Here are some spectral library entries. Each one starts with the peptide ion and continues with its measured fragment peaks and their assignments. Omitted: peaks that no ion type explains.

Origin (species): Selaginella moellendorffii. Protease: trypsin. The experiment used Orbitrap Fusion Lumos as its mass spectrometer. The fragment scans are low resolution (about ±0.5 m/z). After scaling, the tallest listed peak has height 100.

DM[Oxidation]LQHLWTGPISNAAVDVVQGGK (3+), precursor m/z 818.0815
678.22;35 "y14^2"
698.69;23 "b12^2"
702.58;67 "y7"
703.59;33 "y7 iso1"
706.87;27 "y15^2"
755.63;20 "b13^2"
790.93;100 "b14^2"
801.68;76 "y8"
802.63;42 "y8 iso1"
872.67;100 "y9"
873.66;22 "y9 iso1"
876.38;80 "b16^2"
933.85;30 "b17^2"
940.69;28 "b7"
943.69;32 "y10"
983.42;31 "b18^2"
1041.71;19 "b8"
1057.83;19 "y11"
1096.91;42 "b20^2"
1098.77;17 "b9"
Confidence: near certain

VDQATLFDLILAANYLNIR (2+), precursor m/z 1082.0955
402.47;14 "y3"
678.61;19 "y5"
792.69;69 "y6"
793.66;29 "y6 iso1"
863.70;86 "y7"
864.66;40 "y7 iso1"
934.75;100 "y8"
935.71;57 "y8 iso1"
1003.74;21 "b9"
1047.82;82 "y9"
1048.84;43 "y9 iso1"
1098.83;15 "b10-18"
1116.85;32 "b10"
1117.85;25 "b10 iso1"
1160.93;27 "y10"
1161.98;12 "y10 iso1"
1211.86;11 "b11-18"
1212.95;15 "b11-17"
1229.93;43 "b11"
1230.96;27 "b11 iso1"
1283.00;17 "b12-18"
1301.02;37 "b12"
1302.03;22 "b12 iso1"
1354.07;17 "b13-18"
1372.03;35 "b13"
1373.07;19 "b13 iso1"
1389.17;19 "y12"
1390.10;16 "y12 iso1"
1536.20;21 "y13"
1537.22;14 "y13 iso1"
1649.19;16 "y14"
1650.17;13 "y14 iso1"
1762.29;18 "b16"
1876.22;14 "b17"
1877.32;11 "b17 iso1"
1989.41;11 "b18"
1990.32;15 "b18 iso1"
Confidence: near certain